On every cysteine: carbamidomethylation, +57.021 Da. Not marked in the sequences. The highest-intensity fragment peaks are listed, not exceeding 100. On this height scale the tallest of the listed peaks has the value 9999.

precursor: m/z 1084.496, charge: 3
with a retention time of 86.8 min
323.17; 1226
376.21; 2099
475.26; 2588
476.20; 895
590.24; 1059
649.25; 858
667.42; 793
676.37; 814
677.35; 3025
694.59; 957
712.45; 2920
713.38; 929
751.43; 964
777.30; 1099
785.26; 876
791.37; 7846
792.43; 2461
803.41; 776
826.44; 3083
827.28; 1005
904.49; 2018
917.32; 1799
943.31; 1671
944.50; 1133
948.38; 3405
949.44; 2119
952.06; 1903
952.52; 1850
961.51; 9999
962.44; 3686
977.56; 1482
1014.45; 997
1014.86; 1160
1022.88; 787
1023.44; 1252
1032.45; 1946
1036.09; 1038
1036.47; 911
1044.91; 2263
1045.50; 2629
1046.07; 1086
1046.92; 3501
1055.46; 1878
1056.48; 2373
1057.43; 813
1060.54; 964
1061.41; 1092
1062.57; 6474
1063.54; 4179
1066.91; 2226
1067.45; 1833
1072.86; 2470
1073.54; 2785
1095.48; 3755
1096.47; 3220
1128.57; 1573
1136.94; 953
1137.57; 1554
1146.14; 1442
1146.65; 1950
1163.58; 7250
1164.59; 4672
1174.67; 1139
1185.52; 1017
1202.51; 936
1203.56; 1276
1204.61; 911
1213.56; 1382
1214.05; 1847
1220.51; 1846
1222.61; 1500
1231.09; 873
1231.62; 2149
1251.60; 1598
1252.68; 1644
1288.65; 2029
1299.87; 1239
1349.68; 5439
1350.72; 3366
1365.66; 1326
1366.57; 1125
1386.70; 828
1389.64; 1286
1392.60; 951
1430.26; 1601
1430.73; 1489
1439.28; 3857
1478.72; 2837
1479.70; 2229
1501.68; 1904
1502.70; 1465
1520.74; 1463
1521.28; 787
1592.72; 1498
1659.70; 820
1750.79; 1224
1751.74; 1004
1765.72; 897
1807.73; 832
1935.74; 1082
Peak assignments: y(4) at 376.21; y(5) at 475.26; y(6) at 590.24; y(7) at 677.35; y(8) at 791.37; y(9) at 904.49; y(10) at 961.51; y(11) at 1062.57; y(12) at 1163.58; y(13) at 1349.68; y(14) at 1478.72; y(15) at 1592.72; y(17) at 1750.79; y(23)^2 at 1213.56; y(28)^2 at 1520.74; y(28)^3 at 1014.45; y(29)^3 at 1046.92; b(7) at 826.44; b(12) at 1386.70; b(13) at 1501.68; b(13)^2 at 751.43; b(15) at 1659.70; b(17)^2 at 952.06; b(18)^2 at 1044.91; b(19)^2 at 1095.48; b(20)^2 at 1146.14; b(21)^2 at 1174.67; b(22)^2 at 1231.09; b(18)-18^2 at 1036.09; y(5) 13C at 476.20; y(8) 13C at 792.43; b(7) 13C at 827.28; y(10) 13C at 962.44; y(11) 13C at 1063.54; y(12) 13C at 1164.59; y(13) 13C at 1350.72; y(14) 13C at 1479.70; b(13) 13C at 1502.70; y(17) 13C at 1751.74
What it could be: {"NPPKPYEPQTFSDGTNEWTTGLNSDVGGSR": "secure"}
Modified residues: none
Monoisotopic mass: 3250.4803 Da
Intensity explained: 53%
Bonds covered: 17 of 29
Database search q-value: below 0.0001
Organism: Prymnesium parvum

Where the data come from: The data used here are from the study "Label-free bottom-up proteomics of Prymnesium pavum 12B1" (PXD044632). Sample origin: Prymnesium parvum. Sample details: strain: 12B1; material: lyophilized cell pellet; extract: tryptic peptides (urea/SDS lysate). Protease: trypsin. Note that the data were acquired on Orbitrap Fusion with CID fragmentation. The fragment scans are low resolution (about ±0.5 m/z).